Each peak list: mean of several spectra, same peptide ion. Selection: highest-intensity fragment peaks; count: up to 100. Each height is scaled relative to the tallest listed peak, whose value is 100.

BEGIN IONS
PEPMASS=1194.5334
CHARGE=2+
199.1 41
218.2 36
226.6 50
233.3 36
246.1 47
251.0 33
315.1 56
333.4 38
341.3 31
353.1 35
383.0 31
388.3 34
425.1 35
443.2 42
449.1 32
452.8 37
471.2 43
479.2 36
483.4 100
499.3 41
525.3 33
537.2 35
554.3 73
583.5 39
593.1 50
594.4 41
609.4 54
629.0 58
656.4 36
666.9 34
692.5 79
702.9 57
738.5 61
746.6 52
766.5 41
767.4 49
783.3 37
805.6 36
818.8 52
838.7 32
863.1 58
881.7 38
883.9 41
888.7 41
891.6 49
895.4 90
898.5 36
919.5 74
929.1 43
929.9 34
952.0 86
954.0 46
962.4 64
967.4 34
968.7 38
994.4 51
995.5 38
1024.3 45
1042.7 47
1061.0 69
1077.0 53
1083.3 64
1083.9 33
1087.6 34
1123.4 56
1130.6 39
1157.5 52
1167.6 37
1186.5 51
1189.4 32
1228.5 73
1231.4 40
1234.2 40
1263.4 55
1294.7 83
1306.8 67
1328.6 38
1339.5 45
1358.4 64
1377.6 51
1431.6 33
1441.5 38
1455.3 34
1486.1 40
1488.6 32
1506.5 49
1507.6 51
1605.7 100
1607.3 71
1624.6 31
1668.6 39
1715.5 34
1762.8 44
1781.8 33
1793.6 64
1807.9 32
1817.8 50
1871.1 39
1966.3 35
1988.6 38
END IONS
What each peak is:
| m/z | ion |
|---|---|
| 246.1 | y2 |
| 537.2 | y4 |
| 594.4 | y5 |
| 766.5 | y7 |
| 895.4 | y8 |
| 994.4 | y9 |
| 1157.5 | y10 |
| 1228.5 | y11 |
| 1377.6 | y12 |
| 1506.5 | y13 |
| 1605.7 | y14 |
| 881.7 | y16^2 |
| 499.3 | b5 |
| 783.3 | b8 |
| 995.5 | y9 13C |
| 1507.6 | y13 13C |
ID: ALQGEQGVVEC(mmts)AYVEGDGQYAR
Chance of being right: 0.99
Modifications: methylthio (MMTS) blocking on C11 | Molecular formula: C100H154N28O36S2 | Monoisotopic mass: 2387.0522 Da | Intensity explained: 18% | Bonds covered: 13 of 21 | Protein's organism: Escherichia coli

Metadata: The sample is from Escherichia coli. The fragmentation method was HCD. Low-resolution MS/MS; allow 0.5 m/z on fragment masses.